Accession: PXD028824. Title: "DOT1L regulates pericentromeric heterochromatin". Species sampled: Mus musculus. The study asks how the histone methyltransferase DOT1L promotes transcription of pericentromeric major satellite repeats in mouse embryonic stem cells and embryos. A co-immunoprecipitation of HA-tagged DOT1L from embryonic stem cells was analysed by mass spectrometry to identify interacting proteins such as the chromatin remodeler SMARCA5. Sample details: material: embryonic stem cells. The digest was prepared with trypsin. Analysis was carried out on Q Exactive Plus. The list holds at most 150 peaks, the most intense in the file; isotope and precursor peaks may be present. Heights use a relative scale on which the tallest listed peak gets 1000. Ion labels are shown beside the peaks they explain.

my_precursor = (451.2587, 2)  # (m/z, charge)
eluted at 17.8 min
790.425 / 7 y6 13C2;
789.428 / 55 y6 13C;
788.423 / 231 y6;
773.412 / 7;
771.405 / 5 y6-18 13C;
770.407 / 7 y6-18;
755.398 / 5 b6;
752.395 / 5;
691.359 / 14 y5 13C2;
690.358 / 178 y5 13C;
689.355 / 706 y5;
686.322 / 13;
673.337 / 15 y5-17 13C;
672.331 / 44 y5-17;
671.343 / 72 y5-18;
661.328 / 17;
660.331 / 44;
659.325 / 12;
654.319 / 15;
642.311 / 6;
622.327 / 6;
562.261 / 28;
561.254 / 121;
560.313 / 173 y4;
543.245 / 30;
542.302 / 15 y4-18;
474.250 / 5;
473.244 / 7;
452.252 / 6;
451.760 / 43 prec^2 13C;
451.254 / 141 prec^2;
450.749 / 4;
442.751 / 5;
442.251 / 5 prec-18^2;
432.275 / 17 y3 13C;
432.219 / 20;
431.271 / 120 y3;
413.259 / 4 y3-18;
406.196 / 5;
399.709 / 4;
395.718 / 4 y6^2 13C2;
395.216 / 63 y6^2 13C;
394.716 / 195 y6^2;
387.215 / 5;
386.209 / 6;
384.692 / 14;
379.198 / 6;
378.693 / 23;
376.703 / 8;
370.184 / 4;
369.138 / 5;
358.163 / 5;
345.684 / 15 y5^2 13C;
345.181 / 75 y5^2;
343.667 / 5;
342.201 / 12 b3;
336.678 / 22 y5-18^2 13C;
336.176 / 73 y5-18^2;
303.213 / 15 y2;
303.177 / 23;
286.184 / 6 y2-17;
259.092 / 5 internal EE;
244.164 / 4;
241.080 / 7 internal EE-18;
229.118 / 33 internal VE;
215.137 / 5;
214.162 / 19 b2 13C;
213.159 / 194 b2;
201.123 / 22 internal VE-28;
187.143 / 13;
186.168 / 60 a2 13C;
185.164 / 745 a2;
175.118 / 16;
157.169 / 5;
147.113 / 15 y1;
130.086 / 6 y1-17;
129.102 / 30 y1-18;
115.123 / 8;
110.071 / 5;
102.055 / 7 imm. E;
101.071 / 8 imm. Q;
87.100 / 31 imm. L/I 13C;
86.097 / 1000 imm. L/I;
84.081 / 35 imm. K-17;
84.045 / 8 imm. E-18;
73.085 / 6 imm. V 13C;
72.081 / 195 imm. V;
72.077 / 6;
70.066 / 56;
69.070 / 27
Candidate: IVEEQRK
ID confidence: 99%
Molecular formula: C38H68N12O13
Error: -0.0 ppm
Matched intensity: 89%
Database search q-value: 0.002
Measured neutral mass: 900.503 Da